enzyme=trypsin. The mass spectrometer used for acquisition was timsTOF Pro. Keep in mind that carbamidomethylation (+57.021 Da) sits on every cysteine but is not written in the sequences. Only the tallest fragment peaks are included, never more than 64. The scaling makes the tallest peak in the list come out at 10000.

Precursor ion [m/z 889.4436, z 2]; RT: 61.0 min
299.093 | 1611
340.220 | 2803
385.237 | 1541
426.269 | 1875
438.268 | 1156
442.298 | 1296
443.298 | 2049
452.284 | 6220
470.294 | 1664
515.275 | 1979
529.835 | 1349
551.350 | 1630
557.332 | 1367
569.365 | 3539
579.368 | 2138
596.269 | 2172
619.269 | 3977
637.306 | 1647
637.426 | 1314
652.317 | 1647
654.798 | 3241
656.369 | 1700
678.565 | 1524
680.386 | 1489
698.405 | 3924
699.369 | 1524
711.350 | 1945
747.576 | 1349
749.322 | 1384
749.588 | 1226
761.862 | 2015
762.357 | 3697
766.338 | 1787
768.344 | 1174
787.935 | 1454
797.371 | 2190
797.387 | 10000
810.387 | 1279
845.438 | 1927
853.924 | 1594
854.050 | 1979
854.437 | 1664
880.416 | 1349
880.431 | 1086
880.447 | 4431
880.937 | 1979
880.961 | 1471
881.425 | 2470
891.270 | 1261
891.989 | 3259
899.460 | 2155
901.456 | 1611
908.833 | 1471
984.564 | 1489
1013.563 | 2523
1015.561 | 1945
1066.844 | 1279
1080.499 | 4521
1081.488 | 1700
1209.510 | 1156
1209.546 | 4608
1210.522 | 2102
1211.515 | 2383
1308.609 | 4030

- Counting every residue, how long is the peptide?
  Residue count: 15.

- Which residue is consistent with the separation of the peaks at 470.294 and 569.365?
  The difference is 99.071, which corresponds to valine (V), residue mass 99.068.

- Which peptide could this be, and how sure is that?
  ALATLVESNIFHCFR 99%

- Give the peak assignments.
  619.27  y4
766.34  y5 +F
1080.50  y8 +SNI
1209.55  y9 +E
1308.61  y10 +V
654.80  y10^2
711.35  y11^2 +L
761.86  y12^2 +T
797.39  y13^2 +A
853.92  y14^2 +L
470.29  b5
569.37  b6 +V
698.41  b7 +E
749.32  y5-17
596.27  y9-18^2
845.44  y14-17^2
452.28  b5-18
551.35  b6-18
680.39  b7-18
442.30  a5
880.45  precursor-18^2
880.94  precursor-17^2
762.36  y12^2+i

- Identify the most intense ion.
  m/z 797.387, ion y13^2, the last 13 residues (ATLVESNIFHCFR), charge 2+.

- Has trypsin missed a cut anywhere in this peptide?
  No.

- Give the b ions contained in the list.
  b5, b6 and b7.

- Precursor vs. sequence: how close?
  Calculation gives m/z 889.4563, hence an error of -14.3 ppm.